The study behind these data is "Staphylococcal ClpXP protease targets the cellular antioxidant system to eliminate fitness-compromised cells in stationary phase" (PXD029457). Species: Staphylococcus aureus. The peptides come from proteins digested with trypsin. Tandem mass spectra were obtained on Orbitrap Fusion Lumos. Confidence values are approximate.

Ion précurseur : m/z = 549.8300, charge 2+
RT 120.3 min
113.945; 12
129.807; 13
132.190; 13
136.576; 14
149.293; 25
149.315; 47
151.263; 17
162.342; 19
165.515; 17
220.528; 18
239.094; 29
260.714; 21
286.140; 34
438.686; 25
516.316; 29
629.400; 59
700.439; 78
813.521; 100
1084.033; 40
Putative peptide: DGILAIDLLR
Estimated probability: 0.90
Modifications: none; Mass error: +0.9 ppm; Cleavages seen: 4 of 9; From protein: tRNA uridine 5-carboxymethylaminomethyl modification enzyme MnmG (mnmG, P64229); Residues the ladder does not order: D1-I3, D7-R10
Interpreted peaks: 813.521 y7; 700.439 y6; 629.400 y5; 286.140 b3; 516.316 y4